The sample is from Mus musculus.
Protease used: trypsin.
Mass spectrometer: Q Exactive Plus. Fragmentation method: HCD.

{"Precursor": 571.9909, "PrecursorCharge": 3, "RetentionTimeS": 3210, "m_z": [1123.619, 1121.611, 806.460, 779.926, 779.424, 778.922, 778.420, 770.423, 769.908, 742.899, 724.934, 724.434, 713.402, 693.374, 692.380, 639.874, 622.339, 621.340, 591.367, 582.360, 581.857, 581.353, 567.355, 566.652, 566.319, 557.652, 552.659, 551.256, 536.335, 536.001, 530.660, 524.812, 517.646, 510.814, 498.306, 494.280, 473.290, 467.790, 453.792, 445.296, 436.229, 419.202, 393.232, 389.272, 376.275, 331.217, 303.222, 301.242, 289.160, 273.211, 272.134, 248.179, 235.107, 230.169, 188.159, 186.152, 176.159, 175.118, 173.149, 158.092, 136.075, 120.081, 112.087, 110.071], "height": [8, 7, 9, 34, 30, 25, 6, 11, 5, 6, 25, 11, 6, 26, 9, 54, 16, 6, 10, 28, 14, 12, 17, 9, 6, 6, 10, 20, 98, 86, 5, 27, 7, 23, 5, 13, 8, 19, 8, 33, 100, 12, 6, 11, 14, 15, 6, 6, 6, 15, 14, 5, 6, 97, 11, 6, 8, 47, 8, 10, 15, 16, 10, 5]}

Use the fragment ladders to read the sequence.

The neutral mass calculated from the precursor m/z 571.9909 and charge 3+ is 1712.951 Da.

The y ions, taken from the C-terminus, build up from water plus a proton (19.018):
y1 175.118: +156.100 = R
y2 289.160: +114.042 = N
y3 436.229: +147.069 = F
y4 551.256: +115.027 = D
The last y ion falls 1162.70 short of MH+, which corresponds to unidentified residues

b series (read from the N-terminus; start 1.007, a proton):
b1 331.217: +330.210 = T with the terminal +229.16
b2 494.280: +163.063 = Y
b3 622.339: +128.059 = Q
b4 693.374: +71.035 = A
b5 806.460: +113.086 = L/I

b 806.460 plus y 551.256 differs from the neutral mass plus two protons by 357.25 = K(+229.16)

Record: peptide [+229.1629]-TYQAIK[+229.1629]DFNR, matched; mass 1712.962 Da, calculated. The mass differences alone cannot distinguish L from I.

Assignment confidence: almost certain
Assignments: imm. R-NH3 at 112.087, imm. F at 120.081, imm. Y at 136.075, y1-NH3 at 158.092, y1 at 175.118, intact tag at 230.169, y2-NH3 at 272.134, y2 at 289.160, a1 at 303.222, b1 at 331.217, y3-NH3 at 419.202, y3 at 436.229, b2 at 494.280, y4 at 551.256, precursor-NH3+++ at 566.319, precursor-NH3+++ M+1 at 566.652, b6++ at 582.360, b3 at 622.339, b7++ at 639.874, y9++ at 692.380, b4 at 693.374, b8++ at 713.402, b9++ at 770.423, b5 at 806.460